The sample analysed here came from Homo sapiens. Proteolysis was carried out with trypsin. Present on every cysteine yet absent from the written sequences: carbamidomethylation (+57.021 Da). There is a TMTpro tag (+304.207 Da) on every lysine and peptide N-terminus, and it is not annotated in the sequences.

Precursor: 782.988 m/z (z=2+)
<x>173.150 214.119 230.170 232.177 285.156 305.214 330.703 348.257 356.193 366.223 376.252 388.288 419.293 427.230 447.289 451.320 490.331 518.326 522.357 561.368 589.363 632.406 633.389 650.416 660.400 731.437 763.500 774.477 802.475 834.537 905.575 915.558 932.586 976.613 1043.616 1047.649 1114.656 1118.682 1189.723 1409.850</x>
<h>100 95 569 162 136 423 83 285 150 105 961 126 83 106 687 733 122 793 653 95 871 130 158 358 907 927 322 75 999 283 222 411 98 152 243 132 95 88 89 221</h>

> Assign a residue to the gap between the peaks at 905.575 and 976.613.
Gap 71.038: alanine (A), residue mass 71.037.

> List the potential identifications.
- AAAAAAALQAK (very strong, 99%)

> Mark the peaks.
  451.320 y1 +K
  522.357 y2 +A
  650.416 y3 +Q
  763.500 y4 +L
  834.537 y5 +A
  905.575 y6 +A
  976.613 y7 +A
  1047.649 y8 +A
  1118.682 y9 +A
  1189.723 y10 +A
  376.252 b1 +A
  447.289 b2 +A
  518.326 b3 +A
  589.363 b4 +A
  660.400 b5 +A
  731.437 b6 +A
  802.475 b7 +A
  915.558 b8 +L
  1043.616 b9 +Q
  1114.656 b10 +A
  632.406 y3-H2O
  633.389 y3-NH3
  348.257 a1
  419.293 a2
  490.331 a3
  561.368 a4
  774.477 precursor-NH3^2+
  214.119 internal AAA
  285.156 internal AAAA
  305.214 tag ion

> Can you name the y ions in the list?
y1, y2, y3, y4, y5, y6, y7, y8, y9 and y10.

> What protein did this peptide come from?
Large ribosomal subunit protein uL4 (RPL4, P36578), residues 354 to 364.

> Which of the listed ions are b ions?
b1, b2, b3, b4, b5, b6, b7, b8, b9 and b10.

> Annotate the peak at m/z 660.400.
At m/z 660.400 the ion is b5, which denotes the first 5 residues (AAAAA), charge 1+.